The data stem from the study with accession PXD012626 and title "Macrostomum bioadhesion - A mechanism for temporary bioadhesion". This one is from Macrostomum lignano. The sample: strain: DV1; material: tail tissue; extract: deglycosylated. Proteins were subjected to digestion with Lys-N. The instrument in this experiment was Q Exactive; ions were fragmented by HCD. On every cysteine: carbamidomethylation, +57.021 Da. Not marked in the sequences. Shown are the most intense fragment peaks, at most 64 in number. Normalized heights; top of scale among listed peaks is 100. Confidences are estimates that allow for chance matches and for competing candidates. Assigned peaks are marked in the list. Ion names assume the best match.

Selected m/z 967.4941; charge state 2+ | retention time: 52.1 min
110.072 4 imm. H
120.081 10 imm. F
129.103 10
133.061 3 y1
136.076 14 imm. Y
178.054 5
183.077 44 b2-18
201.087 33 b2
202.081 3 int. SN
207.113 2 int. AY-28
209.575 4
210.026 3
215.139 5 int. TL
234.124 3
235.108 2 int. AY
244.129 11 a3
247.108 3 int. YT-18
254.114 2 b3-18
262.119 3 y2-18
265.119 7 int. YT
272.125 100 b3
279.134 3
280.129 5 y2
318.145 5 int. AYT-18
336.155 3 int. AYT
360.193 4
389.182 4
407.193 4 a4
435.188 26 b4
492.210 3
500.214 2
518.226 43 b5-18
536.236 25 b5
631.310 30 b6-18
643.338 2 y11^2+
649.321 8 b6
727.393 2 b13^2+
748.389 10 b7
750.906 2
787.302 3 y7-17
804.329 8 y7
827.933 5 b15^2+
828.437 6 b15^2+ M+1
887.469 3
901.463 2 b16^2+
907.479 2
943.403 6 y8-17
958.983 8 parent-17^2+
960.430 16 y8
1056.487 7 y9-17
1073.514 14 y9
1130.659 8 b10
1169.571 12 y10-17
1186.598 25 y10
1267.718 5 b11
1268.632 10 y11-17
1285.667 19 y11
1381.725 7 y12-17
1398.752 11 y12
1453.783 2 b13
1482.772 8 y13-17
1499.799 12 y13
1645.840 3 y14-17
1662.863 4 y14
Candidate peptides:
1) (+42.01)-SAAYTLVLIRHGESNFN, probability 99%
Chemical formula: C86H132N24O27; Precursor error: +2.2 ppm; Backbone bonds with an ion: 13 of 16